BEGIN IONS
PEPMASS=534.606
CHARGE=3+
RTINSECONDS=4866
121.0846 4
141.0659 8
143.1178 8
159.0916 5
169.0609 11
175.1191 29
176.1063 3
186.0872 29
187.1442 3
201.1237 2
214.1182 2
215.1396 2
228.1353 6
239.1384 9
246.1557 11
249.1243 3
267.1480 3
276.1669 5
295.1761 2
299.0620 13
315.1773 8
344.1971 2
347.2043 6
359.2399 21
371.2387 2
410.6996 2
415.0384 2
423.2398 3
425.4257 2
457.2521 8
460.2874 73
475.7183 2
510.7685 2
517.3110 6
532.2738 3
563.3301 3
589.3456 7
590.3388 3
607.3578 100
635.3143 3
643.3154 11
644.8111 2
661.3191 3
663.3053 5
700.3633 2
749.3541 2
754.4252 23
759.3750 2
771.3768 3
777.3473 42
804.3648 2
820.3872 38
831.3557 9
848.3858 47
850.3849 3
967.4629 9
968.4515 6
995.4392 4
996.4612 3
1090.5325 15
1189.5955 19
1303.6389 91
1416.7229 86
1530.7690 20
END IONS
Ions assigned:
mz,ion
169.0609,b2-NH3
175.1191,y1
186.0872,b2
187.1442,internal TL-CO
214.1182,internal NV
215.1396,internal TL
228.1353,internal NI
246.1557,y2
249.1243,internal FT
295.1761,y5-H2O 2+
359.2399,y3
460.2874,y4
589.3456,y5-H2O
607.3578,y5
635.3143,a6
643.3154,y11-H2O 2+
663.3053,b6
749.3541,a7
754.4252,y6
777.3473,b7
820.3872,a8
831.3557,b8-NH3
848.3858,b8
1090.5325,y9
1189.5955,y10
1303.6389,y11
1416.7229,y12
1530.7690,y13
Candidate peptides:
- ANINVENAFFTLAR + a sodium ion in place of a proton (+21.982 Da) (site open): 90%

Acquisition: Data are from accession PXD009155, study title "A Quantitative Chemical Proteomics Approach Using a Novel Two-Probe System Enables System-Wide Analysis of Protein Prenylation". Species listed for the study: Homo sapiens and Mus musculus. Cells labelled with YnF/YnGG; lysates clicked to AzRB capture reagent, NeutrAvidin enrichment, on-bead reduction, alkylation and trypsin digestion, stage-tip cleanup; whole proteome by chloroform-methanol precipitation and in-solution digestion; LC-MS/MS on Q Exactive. The protease here was trypsin. Acquisition was done on Q Exactive.